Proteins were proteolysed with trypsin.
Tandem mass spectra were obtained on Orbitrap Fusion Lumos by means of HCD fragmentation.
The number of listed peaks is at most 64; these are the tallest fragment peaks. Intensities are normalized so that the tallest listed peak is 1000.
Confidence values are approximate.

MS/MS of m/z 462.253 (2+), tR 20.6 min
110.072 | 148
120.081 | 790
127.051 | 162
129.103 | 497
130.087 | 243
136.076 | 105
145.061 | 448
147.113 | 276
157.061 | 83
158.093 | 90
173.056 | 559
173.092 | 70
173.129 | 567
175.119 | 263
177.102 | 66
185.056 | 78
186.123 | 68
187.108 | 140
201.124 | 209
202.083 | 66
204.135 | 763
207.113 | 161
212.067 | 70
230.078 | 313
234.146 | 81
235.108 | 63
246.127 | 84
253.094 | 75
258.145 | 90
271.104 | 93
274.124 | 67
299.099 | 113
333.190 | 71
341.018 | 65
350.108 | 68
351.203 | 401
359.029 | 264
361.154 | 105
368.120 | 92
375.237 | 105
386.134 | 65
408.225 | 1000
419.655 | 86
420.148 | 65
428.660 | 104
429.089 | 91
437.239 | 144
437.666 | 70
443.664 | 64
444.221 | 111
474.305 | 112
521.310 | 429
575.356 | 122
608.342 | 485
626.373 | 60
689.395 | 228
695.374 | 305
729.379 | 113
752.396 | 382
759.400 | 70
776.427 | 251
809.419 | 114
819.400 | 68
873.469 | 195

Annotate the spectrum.
175.119 → y1 +R
375.237 → y3 +SL
474.305 → y4 +V
575.356 → y5 +T
689.395 → y6 +N
776.427 → y7 +S
235.108 → b2 +FS
158.093 → y1-NH3
759.400 → y7-NH3
207.113 → a2
120.081 → imm(F)

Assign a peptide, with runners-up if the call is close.
FSNTVSLR
Confidence: secure, 99%
Other contenders: nothing close

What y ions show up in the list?
y1, y3, y4, y5, y6 and y7.

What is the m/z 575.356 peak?
The annotation at m/z 575.356 is y5, which stands for the last 5 residues (TVSLR), charge 1+.

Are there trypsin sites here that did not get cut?
Zero.